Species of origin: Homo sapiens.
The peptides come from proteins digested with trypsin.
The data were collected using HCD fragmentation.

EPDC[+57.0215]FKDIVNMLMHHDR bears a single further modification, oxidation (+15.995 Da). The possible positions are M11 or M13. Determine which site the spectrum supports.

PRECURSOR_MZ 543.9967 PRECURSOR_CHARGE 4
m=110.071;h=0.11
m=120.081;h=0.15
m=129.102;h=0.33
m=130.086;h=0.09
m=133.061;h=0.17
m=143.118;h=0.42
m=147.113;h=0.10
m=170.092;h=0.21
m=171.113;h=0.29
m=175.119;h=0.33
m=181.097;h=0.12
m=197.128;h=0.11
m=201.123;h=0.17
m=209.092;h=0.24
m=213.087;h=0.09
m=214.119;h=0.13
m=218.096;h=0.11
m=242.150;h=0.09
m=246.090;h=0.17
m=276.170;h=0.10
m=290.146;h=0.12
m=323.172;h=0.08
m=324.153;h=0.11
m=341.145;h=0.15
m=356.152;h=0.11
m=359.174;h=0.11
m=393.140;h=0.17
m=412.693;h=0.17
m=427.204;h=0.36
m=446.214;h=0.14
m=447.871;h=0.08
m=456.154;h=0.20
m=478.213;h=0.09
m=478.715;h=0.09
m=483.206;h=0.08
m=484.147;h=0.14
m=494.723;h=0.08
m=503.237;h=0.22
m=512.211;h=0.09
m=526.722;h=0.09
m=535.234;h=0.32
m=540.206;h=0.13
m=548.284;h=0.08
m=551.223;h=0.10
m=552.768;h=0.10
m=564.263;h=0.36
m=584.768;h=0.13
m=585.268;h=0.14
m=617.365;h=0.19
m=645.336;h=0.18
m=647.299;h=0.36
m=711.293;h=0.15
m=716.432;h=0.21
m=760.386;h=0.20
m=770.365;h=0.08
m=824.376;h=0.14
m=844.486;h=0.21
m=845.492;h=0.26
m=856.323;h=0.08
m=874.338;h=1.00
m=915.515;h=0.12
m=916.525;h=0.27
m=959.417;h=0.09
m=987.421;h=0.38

EPDC[+57.0215]FKDIVNMLM[+15.9949]HHDR, with M13 as the site. The fragment evidence, y6++ at 412.693, y5+ at 711.293 and y6+ at 824.376, agrees with M13 but not with M11.

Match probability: 0.99
Ions assigned: 874.338 b7-H2O+, 987.421 b8-H2O+, 427.204 y3+, 564.263 y4+, 647.299 y5-CH4SO+, 175.119 y1+, 535.234 y8++, 209.092 b2-H2O+, 503.237 y8-CH4SO++, 760.386 y6-CH4SO+, 412.693 y6++, 120.081 Imm-F, 711.293 y5+, 824.376 y6+, 585.268 y9++ isotope, 484.147 b4-H2O+, 446.214 y7-CH4SO++, 584.768 y9++, 290.146 y2+, 324.153 y5-CH4SO++, 356.152 y5++, 359.174 internal NML, 110.071 Imm-H, 552.768 y9-CH4SO++, 551.223 internal DC[+57.0215]FK, 526.722 y8-NH3++, 478.715 y7++ isotope, 478.213 y7++